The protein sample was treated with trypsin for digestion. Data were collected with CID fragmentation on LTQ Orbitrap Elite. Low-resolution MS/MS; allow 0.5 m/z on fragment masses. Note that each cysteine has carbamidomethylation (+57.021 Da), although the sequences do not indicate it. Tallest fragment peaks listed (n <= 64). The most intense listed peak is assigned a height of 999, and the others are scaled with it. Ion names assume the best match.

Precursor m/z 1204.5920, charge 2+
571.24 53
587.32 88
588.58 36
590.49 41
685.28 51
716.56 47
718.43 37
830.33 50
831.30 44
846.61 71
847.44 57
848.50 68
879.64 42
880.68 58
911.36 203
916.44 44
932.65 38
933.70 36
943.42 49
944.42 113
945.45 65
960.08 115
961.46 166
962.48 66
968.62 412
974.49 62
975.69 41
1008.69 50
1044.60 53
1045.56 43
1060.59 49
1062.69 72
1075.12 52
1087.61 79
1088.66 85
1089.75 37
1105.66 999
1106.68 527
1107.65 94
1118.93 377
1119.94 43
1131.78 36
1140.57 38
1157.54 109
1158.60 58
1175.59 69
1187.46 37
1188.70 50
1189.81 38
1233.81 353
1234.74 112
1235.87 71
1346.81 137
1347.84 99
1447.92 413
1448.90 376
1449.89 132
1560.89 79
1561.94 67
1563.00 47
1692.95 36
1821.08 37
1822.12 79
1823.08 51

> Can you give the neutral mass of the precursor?
The expression (m/z − 1.00728) × 2 evaluates to 2407.169 Da.

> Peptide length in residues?
Length: 20 residues.

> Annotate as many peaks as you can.
587.32 [y5] | 716.56 [y6 +E] | 879.64 [y7 +Y] | 1008.69 [y8 +E] | 1105.66 [y9 +P] | 1233.81 [y10 +K] | 1346.81 [y11 +L] | 1447.92 [y12 +T] | 1560.89 [y13 +I] | 1821.08 [y15 +PY] | 911.36 [y15++] | 1118.93 [y18++ +WDN] | 685.28 [b6] | 848.50 [b7 +Y] | 961.46 [b8 +I] | 1062.69 [b9 +T] | 1175.59 [b10 +L] | 1692.95 [b14] | 1822.12 [b15 +E] | 1087.61 [y9-H2O] | 1088.66 [y9-NH3] | 571.24 [b5-NH3] | 830.33 [b7-H2O] | 943.42 [b8-H2O] | 944.42 [b8-NH3] | 1044.60 [b9-H2O] | 1157.54 [b10-H2O] | 945.45 [b8-NH3 isotope] | 962.48 [b8 isotope] | 1089.75 [y9-NH3 isotope] | 1106.68 [y9 isotope] | 1234.74 [y10 isotope] | 1347.84 [y11 isotope] | 1448.90 [y12 isotope] | 1561.94 [y13 isotope] | 1823.08 [b15 isotope]

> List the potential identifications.
1) GDWDNPYITLKPEYEAQQIK - confident